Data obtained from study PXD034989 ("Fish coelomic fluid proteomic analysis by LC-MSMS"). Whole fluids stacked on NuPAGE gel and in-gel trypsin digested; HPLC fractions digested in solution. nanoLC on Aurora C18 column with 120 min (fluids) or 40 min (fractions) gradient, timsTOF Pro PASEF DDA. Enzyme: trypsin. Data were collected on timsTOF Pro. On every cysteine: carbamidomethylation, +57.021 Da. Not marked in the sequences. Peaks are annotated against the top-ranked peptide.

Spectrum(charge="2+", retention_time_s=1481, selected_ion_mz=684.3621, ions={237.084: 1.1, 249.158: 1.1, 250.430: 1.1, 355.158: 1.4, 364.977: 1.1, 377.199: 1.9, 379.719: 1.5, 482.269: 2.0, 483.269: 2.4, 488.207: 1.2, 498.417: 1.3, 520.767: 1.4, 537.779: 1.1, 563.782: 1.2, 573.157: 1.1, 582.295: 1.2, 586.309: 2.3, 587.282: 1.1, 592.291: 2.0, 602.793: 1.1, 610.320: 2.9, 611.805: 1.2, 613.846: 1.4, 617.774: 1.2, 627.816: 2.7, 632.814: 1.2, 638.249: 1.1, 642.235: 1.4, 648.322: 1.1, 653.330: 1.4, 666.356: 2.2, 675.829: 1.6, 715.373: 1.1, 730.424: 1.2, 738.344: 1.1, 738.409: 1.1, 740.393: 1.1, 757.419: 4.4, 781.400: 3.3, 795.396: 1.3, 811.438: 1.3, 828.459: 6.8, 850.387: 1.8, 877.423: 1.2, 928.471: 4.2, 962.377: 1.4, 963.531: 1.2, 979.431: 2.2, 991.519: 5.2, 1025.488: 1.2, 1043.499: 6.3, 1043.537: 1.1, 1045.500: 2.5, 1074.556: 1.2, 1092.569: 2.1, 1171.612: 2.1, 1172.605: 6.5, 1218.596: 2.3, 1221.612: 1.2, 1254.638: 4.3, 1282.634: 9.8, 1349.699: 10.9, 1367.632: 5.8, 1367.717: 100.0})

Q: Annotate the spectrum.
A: 377.199 (y(3) +TEK), 781.400 (y(7)), 1254.638 (y(11)), 627.816 (y(11)++), 757.419 (b(7)), 828.459 (b(8) +A), 991.519 (b(9) +Y), 1092.569 (b(10) +T), 1221.612 (b(11) +E), 740.393 (b(7)-NH3), 811.438 (b(8)-NH3), 1074.556 (b(10)-H2O), 537.779 (b(10)-H2O++), 602.793 (b(11)-NH3++), 1367.717 (parent)

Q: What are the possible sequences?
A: IMKDVGLAYTEK
Assignment confidence: secure, 99%

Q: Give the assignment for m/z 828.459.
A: The peak at m/z 828.459 comes from b(8), that is, the first 8 residues (IMKDVGLA), charge 1+.

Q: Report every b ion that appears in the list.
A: b7, b8, b9, b10 and b11.